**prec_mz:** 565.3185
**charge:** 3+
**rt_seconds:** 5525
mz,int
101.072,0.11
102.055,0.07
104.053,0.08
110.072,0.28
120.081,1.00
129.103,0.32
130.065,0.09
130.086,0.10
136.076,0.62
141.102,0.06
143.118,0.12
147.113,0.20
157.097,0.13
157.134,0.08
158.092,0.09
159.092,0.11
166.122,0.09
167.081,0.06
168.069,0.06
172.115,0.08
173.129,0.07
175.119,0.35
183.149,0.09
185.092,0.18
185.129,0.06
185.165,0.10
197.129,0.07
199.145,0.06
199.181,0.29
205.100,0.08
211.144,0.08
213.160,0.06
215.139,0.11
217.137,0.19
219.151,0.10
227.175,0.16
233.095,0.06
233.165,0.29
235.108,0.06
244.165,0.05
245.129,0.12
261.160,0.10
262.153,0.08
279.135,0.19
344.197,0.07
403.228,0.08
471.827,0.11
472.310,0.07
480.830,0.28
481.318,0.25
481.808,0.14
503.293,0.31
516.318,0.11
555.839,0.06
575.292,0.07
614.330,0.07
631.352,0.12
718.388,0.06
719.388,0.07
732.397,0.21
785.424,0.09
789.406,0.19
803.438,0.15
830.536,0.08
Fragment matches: y1 +R at 175.12, y2 +S at 262.15, y5 +GAI at 503.29, y6 +Q at 631.35, y7 +T at 732.40, y8 +A at 803.44, b2 +FL at 261.16, y1-NH3 at 158.09, y6-NH3 at 614.33, y8-H2O at 785.42, b3-H2O at 344.20, a2 at 233.17, imm Q at 101.07, imm M at 104.05, imm F at 120.08
Best candidate: FLTMLTAIATQGAISR
Confidence: good
Molecular formula: C75H128N20O22S | Share of listed intensity explained: 33% | Backbone bonds with an ion: 7 of 15 | Protein match: Neuropilin-2 (NRP2, O60462) | Position in protein: 335-350 | Precursor neutral mass: 1692.934 Da

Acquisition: Sample organism: Homo sapiens. Experimental condition: material: liver tissue; method: LC-MS/MS, Q Exactive HF. Protease used: trypsin. Fragmentation type: HCD.